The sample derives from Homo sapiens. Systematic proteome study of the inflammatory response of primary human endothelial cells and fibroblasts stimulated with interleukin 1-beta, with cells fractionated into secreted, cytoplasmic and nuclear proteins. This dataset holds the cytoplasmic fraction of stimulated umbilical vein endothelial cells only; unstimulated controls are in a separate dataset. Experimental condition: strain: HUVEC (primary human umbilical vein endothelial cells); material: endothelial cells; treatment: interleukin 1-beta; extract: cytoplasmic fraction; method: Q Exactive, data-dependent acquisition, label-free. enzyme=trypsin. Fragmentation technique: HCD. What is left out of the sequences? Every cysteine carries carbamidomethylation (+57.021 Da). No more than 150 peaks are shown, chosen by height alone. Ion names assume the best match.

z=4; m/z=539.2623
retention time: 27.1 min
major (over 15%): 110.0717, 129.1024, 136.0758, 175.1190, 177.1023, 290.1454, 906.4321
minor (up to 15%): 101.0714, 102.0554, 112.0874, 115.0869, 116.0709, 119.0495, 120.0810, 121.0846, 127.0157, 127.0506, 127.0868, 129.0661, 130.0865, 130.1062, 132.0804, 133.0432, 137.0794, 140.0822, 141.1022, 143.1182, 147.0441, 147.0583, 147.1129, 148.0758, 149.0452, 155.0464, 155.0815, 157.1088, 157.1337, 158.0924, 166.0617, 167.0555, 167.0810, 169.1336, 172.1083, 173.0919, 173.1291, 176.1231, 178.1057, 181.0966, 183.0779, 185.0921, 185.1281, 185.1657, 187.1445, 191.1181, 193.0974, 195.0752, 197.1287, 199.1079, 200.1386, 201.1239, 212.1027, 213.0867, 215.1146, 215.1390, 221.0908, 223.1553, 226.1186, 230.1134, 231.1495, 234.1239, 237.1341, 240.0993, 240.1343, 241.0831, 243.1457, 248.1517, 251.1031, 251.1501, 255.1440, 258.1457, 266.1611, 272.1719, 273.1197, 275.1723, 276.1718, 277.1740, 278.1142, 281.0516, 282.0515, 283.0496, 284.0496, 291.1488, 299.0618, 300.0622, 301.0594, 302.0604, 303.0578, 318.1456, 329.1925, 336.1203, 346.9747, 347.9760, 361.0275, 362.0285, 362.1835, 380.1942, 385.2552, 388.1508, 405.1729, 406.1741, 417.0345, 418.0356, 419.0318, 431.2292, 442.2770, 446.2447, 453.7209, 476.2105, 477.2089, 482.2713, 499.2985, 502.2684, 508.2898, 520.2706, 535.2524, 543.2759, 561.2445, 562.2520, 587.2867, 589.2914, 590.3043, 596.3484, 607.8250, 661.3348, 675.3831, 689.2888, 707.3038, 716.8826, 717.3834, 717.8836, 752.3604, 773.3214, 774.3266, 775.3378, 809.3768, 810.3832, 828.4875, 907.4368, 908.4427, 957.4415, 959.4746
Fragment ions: imm Y at 136.0758, y2 at 290.1454, y1 at 175.1190, imm H at 110.0717, y8 at 906.4321, y4 at 476.2105, y3 at 405.1729, imm Y 13C at 137.0794, y8 13C at 907.4368, imm E at 102.0554, int. PGY at 318.1456, y7 at 809.3768, y2 13C at 291.1488, y1-NH3 at 158.0924, imm R-NH3 at 112.0874, b3 at 336.1203, y5 at 589.2914, a2 at 193.0974, y8 13C2 at 908.4427, y7 13C at 810.3832, y1 13C at 176.1231, int. EIH at 380.1942, y6 at 752.3604, y8++ at 453.7209, b2 at 221.0908, y2-NH3 at 273.1197, y3-NH3 at 388.1508, int. KEIH at 508.2898, y3 13C at 406.1741, y1-H2O at 157.1088, int. EIH-H2O at 362.1835, int. YNKE at 535.2524, int. PGYL at 431.2292, int. PGYLA at 502.2684
Suggested sequence: YGDYNKEIHKPGYLAN[+0.9840]DR (confidence 0.99)
PTMs: deamidation on N16
Molecular formula: C96H140N26O31
Calculated monoisotopic mass: 2153.0178 Da
Precursor error: +1.1 ppm
Organism: Homo sapiens
Neutral mass: 2153.020 Da
Order not shown by the fragments: Y1-G2, Y4-K10